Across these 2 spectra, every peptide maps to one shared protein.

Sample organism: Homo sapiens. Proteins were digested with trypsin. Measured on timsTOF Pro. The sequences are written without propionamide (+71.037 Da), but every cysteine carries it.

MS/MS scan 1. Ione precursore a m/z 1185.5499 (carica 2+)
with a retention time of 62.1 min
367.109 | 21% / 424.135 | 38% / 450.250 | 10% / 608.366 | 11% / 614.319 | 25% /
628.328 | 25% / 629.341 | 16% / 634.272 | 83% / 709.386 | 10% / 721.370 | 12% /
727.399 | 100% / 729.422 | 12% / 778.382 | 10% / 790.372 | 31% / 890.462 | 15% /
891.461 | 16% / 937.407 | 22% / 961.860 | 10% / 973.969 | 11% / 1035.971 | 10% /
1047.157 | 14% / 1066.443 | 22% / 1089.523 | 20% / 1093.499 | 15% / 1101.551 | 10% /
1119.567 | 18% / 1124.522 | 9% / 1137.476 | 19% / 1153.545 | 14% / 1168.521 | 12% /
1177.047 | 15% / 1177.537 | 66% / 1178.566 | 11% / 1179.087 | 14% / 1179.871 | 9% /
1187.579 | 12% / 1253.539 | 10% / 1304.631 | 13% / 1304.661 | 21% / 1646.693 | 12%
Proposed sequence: IADISQVYTQNAEM[Oxidation]RPLGCC, probability 98%
Fragment annotation:
367.109: y2+
424.135: y3+
634.272: y5+
790.372: y6+
937.407: y7+
1066.443: y8+
1137.476: y9+
1035.971: y17++
1093.499: y18++
628.328: b6+
727.399: b7+
890.462: b8+
1119.567: b10+
1304.661: b12+
973.969: b17++
1089.523: b19++
709.386: b7-H2O+
1101.551: b10-H2O+
1153.545: p-CH4SO++
1177.047: p-NH3++
891.461: b8+ isotope

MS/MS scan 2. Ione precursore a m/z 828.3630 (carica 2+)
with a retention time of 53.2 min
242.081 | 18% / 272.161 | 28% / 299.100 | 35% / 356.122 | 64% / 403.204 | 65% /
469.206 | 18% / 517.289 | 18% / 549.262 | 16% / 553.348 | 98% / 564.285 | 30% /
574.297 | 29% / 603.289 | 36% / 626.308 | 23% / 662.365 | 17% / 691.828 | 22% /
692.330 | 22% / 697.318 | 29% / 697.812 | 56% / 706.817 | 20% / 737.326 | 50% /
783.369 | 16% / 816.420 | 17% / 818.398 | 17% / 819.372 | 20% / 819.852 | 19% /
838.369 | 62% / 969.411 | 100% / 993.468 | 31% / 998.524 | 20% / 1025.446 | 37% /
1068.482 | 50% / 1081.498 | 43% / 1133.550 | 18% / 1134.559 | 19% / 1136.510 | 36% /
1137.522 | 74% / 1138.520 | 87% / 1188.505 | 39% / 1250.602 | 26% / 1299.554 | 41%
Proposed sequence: ENIGCVMTGMTADSR, probability 99%
Fragment annotation:
549.262: y5+
737.326: y7+
838.369: y8+
969.411: y9+
1068.482: y10+
1299.554: y12+
706.817: y13++
697.812: y13-H2O++
819.852: p-NH3++

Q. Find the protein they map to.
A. Proteasome subunit alpha type-6 (PSMA6, P60900).

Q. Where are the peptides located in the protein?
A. ENIGCVMTGMTADSR (74-88), IADISQVYTQNAEMRPLGCC (118-137).

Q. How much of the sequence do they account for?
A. The peptides cover 35 of the 246 residues, i.e. 14%.